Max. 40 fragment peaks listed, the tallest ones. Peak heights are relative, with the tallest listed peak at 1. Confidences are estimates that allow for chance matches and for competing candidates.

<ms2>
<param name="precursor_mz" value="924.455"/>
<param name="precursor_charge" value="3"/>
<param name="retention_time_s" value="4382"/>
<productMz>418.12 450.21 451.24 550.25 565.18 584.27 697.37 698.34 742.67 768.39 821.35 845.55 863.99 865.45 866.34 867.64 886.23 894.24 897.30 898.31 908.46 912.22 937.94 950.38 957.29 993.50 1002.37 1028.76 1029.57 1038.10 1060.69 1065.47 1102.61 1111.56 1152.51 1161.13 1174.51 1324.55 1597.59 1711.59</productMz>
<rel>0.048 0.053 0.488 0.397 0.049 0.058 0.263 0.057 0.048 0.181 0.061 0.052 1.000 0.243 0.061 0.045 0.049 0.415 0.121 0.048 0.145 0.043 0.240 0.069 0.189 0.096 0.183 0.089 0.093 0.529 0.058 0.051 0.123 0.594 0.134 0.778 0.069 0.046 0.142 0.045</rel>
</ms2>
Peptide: (tmtpro)-LM(ox)AGQEDSN(deam)GC(cam)INYEAFVK(tmtpro)
Assignment confidence: highly likely, 95%
Could also be: none close
Formula: C107[13C]14H189N25[15N]4O40S2
Calculated monoisotopic mass: 2770.3439 Da
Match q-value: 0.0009
Matched peaks:
451.24 → y1
550.25 → y2
697.37 → y3
768.39 → y4
897.30 → y5
1060.69 → y6
1174.51 → y7
418.12 → b1
565.18 → b2
821.35 → b5
950.38 → b6
1065.47 → b7
1152.51 → b8
1324.55 → b10
742.67 → b11++
1597.59 → b12
1711.59 → b13
937.94 → b14++
1002.37 → b15++
1038.10 → b16++
1111.56 → b17++
1161.13 → b18++
993.50 → b15-H2O++
1028.76 → b16-H2O++
1102.61 → b17-H2O++
698.34 → y3 isotope
898.31 → y5 isotope

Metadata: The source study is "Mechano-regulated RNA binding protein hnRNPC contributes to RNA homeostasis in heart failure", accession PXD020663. Species of origin: Homo sapiens. The protein sample was treated with trypsin for digestion. Instrument used: Orbitrap Fusion Lumos. Fragmentation used: CID. Fragment tolerance: 0.5 m/z.